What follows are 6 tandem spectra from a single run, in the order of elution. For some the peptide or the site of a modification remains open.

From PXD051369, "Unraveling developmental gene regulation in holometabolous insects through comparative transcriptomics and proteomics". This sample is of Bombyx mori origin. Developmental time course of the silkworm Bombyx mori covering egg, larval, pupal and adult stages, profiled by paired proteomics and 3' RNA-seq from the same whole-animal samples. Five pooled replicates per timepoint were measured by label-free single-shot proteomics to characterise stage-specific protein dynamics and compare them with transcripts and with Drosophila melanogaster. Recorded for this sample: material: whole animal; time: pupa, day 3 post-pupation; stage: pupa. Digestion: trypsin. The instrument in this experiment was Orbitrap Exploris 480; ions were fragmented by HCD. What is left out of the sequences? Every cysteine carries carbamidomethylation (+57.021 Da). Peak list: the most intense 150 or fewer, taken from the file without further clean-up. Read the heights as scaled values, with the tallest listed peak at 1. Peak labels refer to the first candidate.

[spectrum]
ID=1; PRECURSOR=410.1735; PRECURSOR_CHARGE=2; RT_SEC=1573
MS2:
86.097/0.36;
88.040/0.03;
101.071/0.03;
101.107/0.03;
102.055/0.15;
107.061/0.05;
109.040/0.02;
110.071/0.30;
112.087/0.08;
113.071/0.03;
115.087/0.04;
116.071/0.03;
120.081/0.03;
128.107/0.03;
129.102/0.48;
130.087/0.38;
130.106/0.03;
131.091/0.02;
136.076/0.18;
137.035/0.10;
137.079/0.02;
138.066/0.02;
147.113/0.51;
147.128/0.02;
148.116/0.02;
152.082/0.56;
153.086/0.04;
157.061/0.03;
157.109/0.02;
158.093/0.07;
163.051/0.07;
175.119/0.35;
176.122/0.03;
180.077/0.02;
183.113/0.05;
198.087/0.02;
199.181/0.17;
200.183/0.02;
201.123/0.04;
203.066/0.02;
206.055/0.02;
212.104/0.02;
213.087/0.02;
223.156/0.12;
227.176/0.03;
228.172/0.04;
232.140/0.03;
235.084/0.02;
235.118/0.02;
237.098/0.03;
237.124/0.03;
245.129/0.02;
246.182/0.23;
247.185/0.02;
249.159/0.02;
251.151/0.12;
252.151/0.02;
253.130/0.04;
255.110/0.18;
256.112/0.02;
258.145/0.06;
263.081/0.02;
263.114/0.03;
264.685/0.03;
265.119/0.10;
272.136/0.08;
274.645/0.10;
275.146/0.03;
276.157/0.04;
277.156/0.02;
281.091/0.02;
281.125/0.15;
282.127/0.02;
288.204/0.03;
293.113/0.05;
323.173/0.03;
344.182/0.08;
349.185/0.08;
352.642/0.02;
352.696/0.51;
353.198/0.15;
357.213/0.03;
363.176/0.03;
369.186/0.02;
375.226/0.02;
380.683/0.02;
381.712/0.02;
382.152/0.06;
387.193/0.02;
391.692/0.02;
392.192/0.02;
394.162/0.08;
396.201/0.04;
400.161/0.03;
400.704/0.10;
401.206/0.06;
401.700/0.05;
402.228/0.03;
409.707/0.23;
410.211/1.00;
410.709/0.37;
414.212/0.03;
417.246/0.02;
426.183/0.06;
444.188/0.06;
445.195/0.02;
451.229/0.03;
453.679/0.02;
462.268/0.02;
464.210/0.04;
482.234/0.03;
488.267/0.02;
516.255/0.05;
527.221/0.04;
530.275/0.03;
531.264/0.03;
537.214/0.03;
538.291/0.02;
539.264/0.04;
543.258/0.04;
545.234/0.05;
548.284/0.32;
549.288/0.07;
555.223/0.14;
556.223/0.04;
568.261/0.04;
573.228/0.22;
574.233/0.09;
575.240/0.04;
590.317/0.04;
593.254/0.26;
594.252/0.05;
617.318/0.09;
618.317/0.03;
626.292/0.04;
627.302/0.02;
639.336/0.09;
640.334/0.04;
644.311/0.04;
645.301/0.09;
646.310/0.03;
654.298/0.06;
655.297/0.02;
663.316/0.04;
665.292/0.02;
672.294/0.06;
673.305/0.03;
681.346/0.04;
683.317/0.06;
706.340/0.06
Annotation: no ion series assigned
Sequences that fit: unidentified

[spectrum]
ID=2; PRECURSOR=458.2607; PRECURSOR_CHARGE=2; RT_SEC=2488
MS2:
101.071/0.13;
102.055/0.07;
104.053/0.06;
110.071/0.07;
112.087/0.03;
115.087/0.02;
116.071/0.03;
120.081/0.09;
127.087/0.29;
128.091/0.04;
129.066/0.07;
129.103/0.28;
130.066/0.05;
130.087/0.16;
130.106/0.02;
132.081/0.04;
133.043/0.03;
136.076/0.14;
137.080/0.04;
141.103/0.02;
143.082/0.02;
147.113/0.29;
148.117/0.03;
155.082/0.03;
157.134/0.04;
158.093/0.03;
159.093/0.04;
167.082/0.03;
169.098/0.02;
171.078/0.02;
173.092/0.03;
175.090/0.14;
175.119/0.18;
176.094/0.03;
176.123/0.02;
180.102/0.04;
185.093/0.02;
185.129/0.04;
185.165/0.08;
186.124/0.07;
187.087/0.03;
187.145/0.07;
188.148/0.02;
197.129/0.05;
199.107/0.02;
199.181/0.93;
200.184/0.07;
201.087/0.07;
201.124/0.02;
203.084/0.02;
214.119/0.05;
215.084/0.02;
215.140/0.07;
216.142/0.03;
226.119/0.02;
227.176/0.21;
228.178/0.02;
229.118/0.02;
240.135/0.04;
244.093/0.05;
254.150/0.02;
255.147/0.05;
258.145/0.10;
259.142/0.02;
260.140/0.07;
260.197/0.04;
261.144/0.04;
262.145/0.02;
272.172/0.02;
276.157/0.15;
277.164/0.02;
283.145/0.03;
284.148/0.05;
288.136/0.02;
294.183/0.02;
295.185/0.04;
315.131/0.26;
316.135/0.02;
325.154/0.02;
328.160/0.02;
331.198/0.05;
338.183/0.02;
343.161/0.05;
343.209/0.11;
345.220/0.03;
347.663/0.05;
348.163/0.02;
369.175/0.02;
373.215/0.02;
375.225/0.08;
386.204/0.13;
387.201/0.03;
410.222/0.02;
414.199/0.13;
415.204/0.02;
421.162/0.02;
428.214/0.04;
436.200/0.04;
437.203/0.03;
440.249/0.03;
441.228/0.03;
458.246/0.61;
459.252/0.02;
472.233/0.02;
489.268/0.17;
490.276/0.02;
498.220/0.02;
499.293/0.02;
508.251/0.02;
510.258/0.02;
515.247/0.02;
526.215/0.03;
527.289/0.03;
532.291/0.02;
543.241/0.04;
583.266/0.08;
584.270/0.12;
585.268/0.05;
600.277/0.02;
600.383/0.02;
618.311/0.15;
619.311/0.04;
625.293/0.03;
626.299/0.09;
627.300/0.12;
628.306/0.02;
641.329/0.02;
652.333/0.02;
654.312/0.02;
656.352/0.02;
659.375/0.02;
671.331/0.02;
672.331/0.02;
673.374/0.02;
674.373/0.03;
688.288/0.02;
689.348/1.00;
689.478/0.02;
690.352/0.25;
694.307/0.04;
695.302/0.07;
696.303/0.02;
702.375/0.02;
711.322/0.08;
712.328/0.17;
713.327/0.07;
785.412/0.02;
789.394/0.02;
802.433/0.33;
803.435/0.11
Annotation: 147.113 = y1 +K; 276.157 = y2 +E; 375.225 = y3 +V; 489.268 = y4 +N; 618.311 = y5 +E; 689.348 = y6 +A; 802.433 = y7 +L; 227.176 = b2 +LL; 129.103 = y1-H2O; 130.087 = y1-NH3; 258.145 = y2-H2O; 671.331 = y6-H2O; 785.412 = y7-NH3; 199.181 = a2; 157.134 = int. LA-CO; 173.092 = int. AE-CO; 185.129 = int. LA; 186.124 = int. NV-CO; 201.087 = int. AE; 201.124 = int. VE-CO; 214.119 = int. NV; 229.118 = int. VE; 244.093 = int. EN; 315.131 = int. AEN; 325.154 = int. ENV-H2O; 343.161 = int. ENV; 414.199 = int. AENV; 428.214 = int. LAEN; 102.055 = imm E; 130.106 = y1-H2O isotope; 148.117 = y1 isotope; 200.184 = a2 isotope; 228.178 = b2 isotope; 316.135 = int. AEN isotope; 415.204 = int. AENV isotope; 490.276 = y4 isotope; 619.311 = y5 isotope; 690.352 = y6 isotope; 803.435 = y7 isotope
Sequences that fit: {"LLAENVEK": 0.99}

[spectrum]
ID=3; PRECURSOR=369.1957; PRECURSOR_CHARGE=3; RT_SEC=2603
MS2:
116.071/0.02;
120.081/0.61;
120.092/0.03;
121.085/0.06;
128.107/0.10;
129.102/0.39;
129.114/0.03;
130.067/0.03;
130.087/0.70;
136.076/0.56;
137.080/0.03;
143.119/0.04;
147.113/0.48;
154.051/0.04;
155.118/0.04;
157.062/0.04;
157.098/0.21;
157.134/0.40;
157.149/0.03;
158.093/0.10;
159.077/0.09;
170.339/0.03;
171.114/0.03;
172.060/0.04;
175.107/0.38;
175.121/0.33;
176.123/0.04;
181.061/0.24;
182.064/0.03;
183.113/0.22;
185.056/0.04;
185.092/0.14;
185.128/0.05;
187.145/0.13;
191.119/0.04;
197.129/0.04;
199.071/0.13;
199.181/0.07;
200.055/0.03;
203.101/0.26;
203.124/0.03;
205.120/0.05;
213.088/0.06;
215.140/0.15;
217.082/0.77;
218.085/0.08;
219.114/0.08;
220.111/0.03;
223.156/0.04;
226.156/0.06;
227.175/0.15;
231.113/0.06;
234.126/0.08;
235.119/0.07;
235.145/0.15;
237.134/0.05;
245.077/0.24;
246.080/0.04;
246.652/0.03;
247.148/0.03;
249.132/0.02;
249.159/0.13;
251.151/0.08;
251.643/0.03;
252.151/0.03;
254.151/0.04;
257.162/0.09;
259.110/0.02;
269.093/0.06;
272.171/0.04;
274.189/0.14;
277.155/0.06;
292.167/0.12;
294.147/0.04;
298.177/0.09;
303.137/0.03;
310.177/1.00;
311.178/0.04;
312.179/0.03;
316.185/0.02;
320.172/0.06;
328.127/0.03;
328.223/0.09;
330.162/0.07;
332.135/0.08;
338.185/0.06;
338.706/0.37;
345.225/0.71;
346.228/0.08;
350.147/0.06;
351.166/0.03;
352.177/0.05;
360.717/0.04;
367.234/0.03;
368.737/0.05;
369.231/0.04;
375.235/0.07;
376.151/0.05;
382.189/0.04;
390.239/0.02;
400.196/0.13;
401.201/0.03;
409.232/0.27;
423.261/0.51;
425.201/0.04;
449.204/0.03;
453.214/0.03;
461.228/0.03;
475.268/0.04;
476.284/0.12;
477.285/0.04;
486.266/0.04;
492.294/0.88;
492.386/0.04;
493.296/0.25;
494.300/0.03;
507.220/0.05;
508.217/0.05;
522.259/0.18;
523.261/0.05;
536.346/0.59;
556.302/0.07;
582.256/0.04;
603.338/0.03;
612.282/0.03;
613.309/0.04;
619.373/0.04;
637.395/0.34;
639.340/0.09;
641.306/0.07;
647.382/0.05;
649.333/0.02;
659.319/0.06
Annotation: 147.113 = y1 +K; 310.177 = y2 +Y; 425.201 = y3 +D; 522.259 = y4 +P; 659.319 = y5 +H; 330.162 = y5 2+; 461.228 = y7 2+ +YV; 185.128 = b2 +AI; 129.102 = y1-H2O; 130.087 = y1-NH3; 292.167 = y2-H2O; 641.306 = y5-H2O; 157.134 = a2; 350.147 = int. HPD; 376.151 = int. PDY; 400.196 = int. YVH; 136.076 = imm Y; 137.080 = imm Y isotope; 311.178 = y2 isotope; 401.201 = int. YVH isotope; 523.261 = y4 isotope
Sequences that fit: {"AIYVHPDYK": 0.90}

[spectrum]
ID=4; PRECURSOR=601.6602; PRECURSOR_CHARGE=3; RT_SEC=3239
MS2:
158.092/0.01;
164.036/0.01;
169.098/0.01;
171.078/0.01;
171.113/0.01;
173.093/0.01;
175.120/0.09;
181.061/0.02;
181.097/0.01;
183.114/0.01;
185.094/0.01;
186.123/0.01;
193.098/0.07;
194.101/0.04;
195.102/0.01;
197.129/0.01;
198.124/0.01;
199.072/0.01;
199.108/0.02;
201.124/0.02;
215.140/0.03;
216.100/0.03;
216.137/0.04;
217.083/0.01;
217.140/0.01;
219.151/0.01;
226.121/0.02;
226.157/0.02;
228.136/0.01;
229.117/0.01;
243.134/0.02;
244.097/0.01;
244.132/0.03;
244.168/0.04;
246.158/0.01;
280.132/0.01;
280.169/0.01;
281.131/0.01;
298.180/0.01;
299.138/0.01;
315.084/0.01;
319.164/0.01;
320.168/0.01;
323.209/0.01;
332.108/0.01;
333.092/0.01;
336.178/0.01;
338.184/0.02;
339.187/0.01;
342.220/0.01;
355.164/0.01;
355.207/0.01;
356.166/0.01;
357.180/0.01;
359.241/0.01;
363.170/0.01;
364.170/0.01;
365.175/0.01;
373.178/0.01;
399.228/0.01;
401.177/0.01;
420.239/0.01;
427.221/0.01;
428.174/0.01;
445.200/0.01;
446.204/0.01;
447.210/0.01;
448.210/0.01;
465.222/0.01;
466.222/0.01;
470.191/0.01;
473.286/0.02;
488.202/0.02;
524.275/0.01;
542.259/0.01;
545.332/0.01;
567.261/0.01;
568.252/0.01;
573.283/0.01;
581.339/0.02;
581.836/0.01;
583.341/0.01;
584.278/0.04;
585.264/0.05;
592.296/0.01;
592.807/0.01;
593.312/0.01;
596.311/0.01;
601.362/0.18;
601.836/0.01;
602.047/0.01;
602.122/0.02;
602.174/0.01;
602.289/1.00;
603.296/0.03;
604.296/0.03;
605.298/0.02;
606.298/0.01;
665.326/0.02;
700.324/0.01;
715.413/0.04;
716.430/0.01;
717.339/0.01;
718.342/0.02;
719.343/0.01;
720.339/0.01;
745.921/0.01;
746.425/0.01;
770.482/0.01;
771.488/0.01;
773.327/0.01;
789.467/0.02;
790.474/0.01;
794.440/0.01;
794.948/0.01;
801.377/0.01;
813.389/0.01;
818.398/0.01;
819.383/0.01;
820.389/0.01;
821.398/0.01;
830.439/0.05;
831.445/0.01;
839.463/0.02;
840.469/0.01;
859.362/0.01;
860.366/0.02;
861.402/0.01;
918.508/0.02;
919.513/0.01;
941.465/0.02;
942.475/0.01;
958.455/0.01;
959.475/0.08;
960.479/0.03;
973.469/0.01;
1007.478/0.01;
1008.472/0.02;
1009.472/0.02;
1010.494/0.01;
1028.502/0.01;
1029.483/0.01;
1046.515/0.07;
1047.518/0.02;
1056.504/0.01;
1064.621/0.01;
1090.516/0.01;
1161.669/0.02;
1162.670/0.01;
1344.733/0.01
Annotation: 244.168 = y2 +PK; 839.463 = y8; 420.239 = y8 2+; 1064.621 = y10 +PK; 1161.669 = y11 +P; 581.339 = y11 2+; 745.921 = y14 2+ +TVE; 794.440 = y15 2+ +P; 216.100 = b2 +SQ; 226.157 = y2-H2O; 355.207 = y3-H2O; 199.072 = b2-NH3; 819.383 = b8-NH3; 581.836 = y11 2+ isotope; 746.425 = y14 2+ isotope; 794.948 = y15 2+ isotope; 820.389 = b8-NH3 isotope; 821.398 = b8-NH3 2nd isotope; 840.469 = y8 isotope; 1162.670 = y11 isotope
Sequences that fit: {"SQPTVEPPKPAANIEPK": 0.60}

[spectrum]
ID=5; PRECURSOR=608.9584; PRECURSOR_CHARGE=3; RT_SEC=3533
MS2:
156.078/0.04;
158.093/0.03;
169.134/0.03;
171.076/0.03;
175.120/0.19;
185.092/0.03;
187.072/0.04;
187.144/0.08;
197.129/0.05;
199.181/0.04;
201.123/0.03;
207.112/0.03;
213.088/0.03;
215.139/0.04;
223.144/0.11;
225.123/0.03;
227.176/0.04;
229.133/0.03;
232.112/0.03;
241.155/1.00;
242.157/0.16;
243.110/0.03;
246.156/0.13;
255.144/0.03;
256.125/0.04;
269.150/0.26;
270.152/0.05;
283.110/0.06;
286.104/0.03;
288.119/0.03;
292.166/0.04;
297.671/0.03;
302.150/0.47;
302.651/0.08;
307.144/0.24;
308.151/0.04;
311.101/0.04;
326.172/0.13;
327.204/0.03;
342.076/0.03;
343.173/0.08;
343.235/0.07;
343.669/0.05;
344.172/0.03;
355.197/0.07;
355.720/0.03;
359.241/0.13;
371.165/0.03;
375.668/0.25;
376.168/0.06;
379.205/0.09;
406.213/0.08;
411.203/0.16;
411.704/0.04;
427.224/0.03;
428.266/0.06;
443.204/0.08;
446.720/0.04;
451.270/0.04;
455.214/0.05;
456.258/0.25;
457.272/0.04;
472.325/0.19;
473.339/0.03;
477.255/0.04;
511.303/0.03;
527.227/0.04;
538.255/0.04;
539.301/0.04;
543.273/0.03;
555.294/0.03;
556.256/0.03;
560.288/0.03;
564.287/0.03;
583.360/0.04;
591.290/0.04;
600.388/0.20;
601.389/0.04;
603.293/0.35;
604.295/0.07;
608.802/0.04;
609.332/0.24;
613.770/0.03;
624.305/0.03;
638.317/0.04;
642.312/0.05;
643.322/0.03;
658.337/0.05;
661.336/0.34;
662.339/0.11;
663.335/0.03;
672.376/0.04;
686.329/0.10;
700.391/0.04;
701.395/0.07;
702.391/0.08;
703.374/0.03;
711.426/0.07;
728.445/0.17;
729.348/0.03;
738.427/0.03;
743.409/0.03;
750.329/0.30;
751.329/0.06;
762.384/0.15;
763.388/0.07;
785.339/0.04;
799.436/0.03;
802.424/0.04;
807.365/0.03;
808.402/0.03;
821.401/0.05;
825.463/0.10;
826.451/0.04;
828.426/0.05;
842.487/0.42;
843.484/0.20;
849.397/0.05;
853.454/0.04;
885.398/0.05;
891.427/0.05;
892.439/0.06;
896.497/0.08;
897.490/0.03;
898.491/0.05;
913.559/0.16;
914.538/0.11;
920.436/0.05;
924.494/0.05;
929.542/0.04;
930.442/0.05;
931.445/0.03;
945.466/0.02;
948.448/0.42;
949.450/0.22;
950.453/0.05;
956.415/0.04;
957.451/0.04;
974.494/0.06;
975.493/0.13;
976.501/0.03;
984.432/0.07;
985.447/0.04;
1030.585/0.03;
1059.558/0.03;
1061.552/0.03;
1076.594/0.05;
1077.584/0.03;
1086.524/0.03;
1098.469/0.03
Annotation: no ion series assigned
Sequences that fit: unidentified
A peptide near this m/z would explain some peaks: RGEIM[Oxidation]M[Oxidation]YANQQLLAR, 3+, precursor 609.31. Ions: 175.120 = y1; 246.156 = y2; 343.173 = b3; 359.241 = y3; 456.258 = b4; 472.325 = y4; 603.293 = b5; 728.445 = y6; 750.329 = b6; 842.487 = y7; 984.432 = b8; 1098.469 = b9

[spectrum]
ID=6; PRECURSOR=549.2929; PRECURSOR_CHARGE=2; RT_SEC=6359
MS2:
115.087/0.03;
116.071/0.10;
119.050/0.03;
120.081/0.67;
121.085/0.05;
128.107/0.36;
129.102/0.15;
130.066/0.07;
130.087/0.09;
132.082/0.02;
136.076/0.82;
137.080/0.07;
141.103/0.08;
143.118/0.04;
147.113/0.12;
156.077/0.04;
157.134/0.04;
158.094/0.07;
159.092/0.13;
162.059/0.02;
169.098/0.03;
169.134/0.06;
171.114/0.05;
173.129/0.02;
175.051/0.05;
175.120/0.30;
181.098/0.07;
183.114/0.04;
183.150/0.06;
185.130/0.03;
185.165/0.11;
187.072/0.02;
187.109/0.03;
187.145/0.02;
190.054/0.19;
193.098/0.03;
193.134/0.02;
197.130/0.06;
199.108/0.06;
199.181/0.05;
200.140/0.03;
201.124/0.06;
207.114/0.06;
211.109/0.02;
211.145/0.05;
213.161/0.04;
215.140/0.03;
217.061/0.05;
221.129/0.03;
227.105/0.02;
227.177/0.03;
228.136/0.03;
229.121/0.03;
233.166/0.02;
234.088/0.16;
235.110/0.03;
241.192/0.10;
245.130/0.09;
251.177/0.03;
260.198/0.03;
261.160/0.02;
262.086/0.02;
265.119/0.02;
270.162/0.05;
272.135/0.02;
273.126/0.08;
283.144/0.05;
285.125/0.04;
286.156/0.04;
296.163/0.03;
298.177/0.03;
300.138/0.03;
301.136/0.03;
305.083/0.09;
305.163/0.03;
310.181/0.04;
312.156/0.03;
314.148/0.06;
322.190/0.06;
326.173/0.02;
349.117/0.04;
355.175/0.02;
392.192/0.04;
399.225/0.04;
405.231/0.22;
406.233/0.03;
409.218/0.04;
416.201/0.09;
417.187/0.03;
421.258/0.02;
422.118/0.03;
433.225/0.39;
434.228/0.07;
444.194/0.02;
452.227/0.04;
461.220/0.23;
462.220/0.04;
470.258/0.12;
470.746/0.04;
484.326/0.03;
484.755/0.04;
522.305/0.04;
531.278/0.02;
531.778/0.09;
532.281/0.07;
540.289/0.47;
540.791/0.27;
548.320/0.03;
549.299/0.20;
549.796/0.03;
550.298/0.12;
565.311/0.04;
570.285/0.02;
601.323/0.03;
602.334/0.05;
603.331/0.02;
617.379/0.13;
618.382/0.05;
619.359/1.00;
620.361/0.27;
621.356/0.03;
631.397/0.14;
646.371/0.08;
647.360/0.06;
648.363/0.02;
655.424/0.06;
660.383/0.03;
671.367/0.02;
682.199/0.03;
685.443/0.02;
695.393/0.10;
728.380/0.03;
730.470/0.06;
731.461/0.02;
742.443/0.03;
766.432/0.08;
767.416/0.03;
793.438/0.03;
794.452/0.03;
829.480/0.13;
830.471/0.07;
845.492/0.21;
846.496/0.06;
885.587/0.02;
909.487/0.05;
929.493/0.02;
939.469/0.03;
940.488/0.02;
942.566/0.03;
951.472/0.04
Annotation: no ion series assigned
Sequences that fit: not identified